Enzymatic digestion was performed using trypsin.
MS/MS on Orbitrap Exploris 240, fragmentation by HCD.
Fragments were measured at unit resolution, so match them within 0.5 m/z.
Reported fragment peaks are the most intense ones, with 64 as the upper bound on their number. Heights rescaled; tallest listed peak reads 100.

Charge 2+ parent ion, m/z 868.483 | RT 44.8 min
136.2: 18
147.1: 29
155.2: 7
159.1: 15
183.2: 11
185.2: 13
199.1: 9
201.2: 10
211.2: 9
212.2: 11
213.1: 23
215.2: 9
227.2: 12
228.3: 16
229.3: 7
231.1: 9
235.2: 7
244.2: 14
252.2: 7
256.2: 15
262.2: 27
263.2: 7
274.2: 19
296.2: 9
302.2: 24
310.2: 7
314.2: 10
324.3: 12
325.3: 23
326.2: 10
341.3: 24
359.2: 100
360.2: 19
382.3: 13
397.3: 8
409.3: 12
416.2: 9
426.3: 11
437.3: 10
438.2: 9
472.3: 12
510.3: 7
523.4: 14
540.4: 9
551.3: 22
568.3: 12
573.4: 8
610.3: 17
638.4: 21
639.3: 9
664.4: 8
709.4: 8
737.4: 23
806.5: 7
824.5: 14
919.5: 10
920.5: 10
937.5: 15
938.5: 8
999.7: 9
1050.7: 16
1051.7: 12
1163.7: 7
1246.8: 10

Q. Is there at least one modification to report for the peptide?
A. The answer is no.

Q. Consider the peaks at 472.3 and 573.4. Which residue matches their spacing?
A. Spacing 101.1 -> threonine (T), residue mass 101.0.

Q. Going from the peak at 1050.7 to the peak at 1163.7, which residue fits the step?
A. The spacing of 113.0 matches leucine or isoleucine (L/I), whose residue mass is 113.1.

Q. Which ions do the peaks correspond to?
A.
147.1  y1 +K
262.2  y2 +D
359.2  y3 +P
472.3  y4 +L
573.4  y5 +T
999.7  y9
159.1  b2 +SA
274.2  b3 +D
638.4  b6 +LNH
737.4  b7 +V
824.5  b8 +S
937.5  b9 +L
1050.7  b10 +L
1163.7  b11 +I
244.2  y2-H2O
341.3  y3-H2O
256.2  b3-H2O
806.5  b8-H2O
919.5  b9-H2O
1246.8  b12-H2O
610.3  a6
709.4  a7
360.2  y3 isotope
639.3  b6 isotope
938.5  b9 isotope
1051.7  b10 isotope

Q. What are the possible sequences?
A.
#1 SADLNHVSLLITLPDK | 99%